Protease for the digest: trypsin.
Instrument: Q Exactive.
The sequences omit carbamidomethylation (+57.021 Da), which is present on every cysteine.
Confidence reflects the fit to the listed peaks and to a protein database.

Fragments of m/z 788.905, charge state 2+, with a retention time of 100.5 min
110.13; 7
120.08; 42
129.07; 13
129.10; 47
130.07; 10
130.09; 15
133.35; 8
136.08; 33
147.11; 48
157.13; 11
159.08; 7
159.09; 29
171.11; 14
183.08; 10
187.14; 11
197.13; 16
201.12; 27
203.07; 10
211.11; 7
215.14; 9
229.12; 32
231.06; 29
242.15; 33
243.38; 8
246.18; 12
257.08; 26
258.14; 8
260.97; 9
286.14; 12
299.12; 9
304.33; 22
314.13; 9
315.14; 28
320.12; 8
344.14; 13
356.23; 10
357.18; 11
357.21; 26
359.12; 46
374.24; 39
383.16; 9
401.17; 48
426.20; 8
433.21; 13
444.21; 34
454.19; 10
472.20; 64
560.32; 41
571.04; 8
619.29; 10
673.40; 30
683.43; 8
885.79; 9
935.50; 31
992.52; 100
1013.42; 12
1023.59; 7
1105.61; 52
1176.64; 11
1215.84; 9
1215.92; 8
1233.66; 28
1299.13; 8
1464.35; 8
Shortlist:
- DDIGALGFDLWQVK, probability 99%
Modified residues: none
Elemental formula: C73H109N17O22
Theoretical neutral mass: 1575.7933 Da
Explained intensity: 73%
Neutral mass: 1575.795 Da
Peak identities:
110.13; 7 "unassigned"
120.08; 42 "imm(F)"
129.07; 13 "int(GA)"
129.10; 47 "y1-H2O"
130.07; 10 "unassigned"
130.09; 15 "y1-NH3"
133.35; 8 "unassigned"
136.08; 33 "unassigned"
147.11; 48 "y1"
157.13; 11 "unassigned"
159.08; 7 "unassigned"
159.09; 29 "imm(W)"
171.11; 14 "int(IG)"
183.08; 10 "unassigned"
187.14; 11 "unassigned"
197.13; 16 "unassigned"
201.12; 27 "int(DI-CO)"
203.07; 10 "a2"
211.11; 7 "unassigned"
215.14; 9 "unassigned"
229.12; 32 "int(DI)"
231.06; 29 "b2"
242.15; 33 "int(IGA)"
243.38; 8 "unassigned"
246.18; 12 "y2"
257.08; 26 "unassigned"
258.14; 8 "unassigned"
260.97; 9 "unassigned"
286.14; 12 "int(DIG)"
299.12; 9 "unassigned"
304.33; 22 "unassigned"
314.13; 9 "unassigned"
315.14; 28 "int(WQ)"
320.12; 8 "int(GFD)"
344.14; 13 "b3"
356.23; 10 "y3-H2O"
357.18; 11 "int(DIGA)"
357.21; 26 "y3-NH3"
359.12; 46 "unassigned"
374.24; 39 "y3"
383.16; 9 "b4-H2O"
401.17; 48 "b4"
426.20; 8 "unassigned"
433.21; 13 "int(LGFD)"
444.21; 34 "a5"
454.19; 10 "b5-H2O"
472.20; 64 "b5"
560.32; 41 "y4"
571.04; 8 "unassigned"
619.29; 10 "unassigned"
673.40; 30 "y5"
683.43; 8 "unassigned"
885.79; 9 "unassigned"
935.50; 31 "y7"
992.52; 100 "y8"
1013.42; 12 "unassigned"
1023.59; 7 "unassigned"
1105.61; 52 "y9"
1176.64; 11 "y10"
1215.84; 9 "unassigned"
1215.92; 8 "unassigned"
1233.66; 28 "y11"
1299.13; 8 "unassigned"
1464.35; 8 "unassigned"